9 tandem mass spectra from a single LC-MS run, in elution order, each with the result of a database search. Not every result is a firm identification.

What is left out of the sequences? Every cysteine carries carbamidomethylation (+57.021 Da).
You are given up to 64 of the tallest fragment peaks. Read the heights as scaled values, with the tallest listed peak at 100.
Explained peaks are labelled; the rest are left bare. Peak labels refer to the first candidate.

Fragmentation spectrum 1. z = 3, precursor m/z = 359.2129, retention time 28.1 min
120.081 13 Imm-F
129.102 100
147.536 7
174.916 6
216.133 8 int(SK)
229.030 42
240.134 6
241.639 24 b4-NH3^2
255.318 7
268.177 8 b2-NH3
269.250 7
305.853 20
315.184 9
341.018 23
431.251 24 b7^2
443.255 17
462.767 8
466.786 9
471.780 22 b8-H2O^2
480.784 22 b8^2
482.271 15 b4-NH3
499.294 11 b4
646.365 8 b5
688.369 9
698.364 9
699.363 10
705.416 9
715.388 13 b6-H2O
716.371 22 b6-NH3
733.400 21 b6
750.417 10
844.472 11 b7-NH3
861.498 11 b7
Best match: KRVDFSKVP
Estimated confidence: secure
Modified residues: none
Cleavages seen: 5 of 8
Species: Homo sapiens

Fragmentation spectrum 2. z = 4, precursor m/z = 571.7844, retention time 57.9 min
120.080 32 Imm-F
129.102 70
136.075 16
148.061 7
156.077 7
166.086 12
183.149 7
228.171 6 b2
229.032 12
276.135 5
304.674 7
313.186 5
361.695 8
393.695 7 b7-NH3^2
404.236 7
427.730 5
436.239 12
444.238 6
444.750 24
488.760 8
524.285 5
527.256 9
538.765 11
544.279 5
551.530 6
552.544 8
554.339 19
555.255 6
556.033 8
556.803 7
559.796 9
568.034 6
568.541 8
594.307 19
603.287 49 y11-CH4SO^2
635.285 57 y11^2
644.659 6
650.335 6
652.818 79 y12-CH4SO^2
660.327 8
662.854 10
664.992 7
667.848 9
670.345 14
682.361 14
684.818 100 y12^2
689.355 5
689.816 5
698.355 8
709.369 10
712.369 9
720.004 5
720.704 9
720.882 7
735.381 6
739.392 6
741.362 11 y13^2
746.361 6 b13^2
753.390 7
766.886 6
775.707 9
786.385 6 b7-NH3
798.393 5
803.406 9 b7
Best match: KVKEGM(+15.99)NIVEAM(+15.99)ERFGSRNG
Estimated confidence: probable
Modified residues: oxidation on M6 and oxidation on M12
Cleavages seen: 5 of 19
Species: Homo sapiens

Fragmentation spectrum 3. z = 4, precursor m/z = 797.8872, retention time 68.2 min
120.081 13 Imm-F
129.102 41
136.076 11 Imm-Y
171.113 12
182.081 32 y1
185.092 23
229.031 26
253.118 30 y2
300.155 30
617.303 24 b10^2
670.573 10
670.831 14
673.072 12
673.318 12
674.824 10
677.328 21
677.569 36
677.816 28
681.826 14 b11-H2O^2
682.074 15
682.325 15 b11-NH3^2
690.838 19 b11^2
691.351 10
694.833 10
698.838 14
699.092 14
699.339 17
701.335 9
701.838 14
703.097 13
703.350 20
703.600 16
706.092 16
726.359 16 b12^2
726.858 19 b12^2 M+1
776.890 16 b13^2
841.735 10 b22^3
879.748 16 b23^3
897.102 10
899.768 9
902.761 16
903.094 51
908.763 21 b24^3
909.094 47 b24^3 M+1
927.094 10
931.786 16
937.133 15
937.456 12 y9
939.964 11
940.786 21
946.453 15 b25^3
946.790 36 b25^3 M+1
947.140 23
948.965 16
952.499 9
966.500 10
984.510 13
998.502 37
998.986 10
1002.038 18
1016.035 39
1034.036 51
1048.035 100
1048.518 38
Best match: KGDYHRYLAEFATGNDRKEAAENSLVAY
Estimated confidence: probable
Modified residues: none
Cleavages seen: 11 of 27
Species: Homo sapiens

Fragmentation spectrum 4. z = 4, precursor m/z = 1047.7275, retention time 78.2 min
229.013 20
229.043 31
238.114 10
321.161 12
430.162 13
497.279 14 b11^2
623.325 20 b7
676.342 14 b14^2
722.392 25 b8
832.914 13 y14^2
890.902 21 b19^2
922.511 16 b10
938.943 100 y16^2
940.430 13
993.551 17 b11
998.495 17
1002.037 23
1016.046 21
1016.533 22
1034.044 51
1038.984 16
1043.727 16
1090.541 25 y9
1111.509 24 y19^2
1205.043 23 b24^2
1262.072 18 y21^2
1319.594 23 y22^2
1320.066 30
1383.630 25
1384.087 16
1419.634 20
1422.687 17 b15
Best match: KASAGHAVSIAQDDAGADDWETDPDFVNDVSEKEQRWGA
Estimated confidence: probable
Modified residues: none
Cleavages seen: 14 of 38
Species: Homo sapiens

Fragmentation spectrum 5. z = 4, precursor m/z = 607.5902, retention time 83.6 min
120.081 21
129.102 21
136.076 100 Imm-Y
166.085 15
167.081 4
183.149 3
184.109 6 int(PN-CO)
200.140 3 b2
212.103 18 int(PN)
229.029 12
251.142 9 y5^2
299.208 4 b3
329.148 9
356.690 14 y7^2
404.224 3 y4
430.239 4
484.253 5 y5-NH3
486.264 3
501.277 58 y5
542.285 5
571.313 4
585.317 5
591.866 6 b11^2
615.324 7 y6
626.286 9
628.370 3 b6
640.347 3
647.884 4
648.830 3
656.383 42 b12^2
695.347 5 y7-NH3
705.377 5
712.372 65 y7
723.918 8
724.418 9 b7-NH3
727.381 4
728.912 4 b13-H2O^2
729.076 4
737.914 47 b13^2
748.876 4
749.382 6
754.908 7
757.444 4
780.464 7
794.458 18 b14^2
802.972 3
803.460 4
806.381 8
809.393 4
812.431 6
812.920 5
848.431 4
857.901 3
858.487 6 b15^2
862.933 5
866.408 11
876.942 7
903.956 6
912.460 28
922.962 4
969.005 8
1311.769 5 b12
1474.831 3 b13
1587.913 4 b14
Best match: KAVTEVLARTIEYLQPNPASRA
Estimated confidence: secure
Modified residues: none
Cleavages seen: 11 of 21
Species: Homo sapiens

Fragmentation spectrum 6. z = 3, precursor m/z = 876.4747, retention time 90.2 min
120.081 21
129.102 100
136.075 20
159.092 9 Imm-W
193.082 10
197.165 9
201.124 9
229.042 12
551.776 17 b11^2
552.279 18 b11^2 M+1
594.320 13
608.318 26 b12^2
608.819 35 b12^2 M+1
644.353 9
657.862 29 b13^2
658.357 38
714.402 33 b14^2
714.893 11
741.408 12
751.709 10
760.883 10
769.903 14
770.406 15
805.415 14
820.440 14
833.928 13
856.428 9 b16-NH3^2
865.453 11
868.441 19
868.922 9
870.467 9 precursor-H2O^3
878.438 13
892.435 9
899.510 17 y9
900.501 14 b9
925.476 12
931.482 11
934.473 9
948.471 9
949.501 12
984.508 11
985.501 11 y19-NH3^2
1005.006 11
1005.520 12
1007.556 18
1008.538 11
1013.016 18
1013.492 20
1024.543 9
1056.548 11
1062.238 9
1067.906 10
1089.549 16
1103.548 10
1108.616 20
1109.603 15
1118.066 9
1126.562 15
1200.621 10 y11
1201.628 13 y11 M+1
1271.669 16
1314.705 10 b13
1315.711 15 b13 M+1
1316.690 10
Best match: KGRISVGSDSDLVIWDPDAVKIVSA
Estimated confidence: probable
Modified residues: none
Cleavages seen: 6 of 24
Species: Homo sapiens

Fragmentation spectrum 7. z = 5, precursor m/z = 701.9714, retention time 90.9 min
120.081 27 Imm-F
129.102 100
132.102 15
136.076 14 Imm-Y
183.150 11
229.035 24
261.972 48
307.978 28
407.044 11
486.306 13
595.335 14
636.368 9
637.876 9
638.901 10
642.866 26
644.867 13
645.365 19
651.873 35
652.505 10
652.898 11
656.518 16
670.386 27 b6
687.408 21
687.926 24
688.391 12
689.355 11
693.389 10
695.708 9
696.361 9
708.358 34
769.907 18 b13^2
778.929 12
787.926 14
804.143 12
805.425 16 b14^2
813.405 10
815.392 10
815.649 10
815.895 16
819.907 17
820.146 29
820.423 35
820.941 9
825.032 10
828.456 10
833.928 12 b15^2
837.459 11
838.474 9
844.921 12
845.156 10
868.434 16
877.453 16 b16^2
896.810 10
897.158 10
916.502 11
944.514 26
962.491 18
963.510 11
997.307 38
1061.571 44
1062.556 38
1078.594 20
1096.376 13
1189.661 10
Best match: KLLEGEETRFSTFAGSITGPLYTHRPPITISS
Estimated confidence: uncertain

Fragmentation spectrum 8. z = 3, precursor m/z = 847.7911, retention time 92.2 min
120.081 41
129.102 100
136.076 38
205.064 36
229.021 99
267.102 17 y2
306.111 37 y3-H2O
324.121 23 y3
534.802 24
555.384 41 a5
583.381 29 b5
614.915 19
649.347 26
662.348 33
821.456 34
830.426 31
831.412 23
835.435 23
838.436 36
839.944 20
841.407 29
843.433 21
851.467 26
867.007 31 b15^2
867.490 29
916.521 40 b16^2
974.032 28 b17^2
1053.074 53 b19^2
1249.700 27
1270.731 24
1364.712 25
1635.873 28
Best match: KIDIIPNPQERTLTLVDTGIGM(+15.99)T
Estimated confidence: probable
Modified residues: oxidation on M22
Cleavages seen: 7 of 22
Species: Homo sapiens

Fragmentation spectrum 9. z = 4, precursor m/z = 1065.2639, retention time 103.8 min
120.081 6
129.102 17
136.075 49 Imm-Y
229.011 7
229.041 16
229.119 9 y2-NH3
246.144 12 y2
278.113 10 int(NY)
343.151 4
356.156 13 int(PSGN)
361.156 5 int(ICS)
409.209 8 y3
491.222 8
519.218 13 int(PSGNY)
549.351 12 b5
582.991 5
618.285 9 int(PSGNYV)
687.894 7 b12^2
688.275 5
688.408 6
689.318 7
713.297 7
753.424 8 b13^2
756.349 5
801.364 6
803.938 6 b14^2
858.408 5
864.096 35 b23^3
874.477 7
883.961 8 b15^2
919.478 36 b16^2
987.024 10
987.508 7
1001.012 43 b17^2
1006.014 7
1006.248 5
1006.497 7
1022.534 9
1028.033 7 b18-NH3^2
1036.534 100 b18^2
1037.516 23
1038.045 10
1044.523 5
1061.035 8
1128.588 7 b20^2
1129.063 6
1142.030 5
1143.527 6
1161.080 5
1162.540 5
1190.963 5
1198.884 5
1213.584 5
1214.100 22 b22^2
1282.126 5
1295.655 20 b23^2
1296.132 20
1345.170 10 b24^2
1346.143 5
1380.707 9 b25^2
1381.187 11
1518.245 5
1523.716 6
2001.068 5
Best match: KVHAIPLRSSWVMTCAYAPSGNYVACGGLDNICSIYNL
Estimated confidence: probable
Modified residues: only the fixed ones
Cleavages seen: 15 of 37
Species: Homo sapiens

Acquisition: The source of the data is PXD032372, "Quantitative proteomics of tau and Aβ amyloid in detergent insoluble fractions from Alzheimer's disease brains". Organism of origin: Homo sapiens. Sarkosyl-insoluble pellets from frontal cortex of Alzheimer's disease brains were analysed by quantitative proteomics to measure amyloid-beta and tau peptides and their modifications. All runs are from AD brains; there is no control group. Proteins were proteolysed with Lys-N. Mass spectrometer: Orbitrap Eclipse. Fragmentation method: HCD.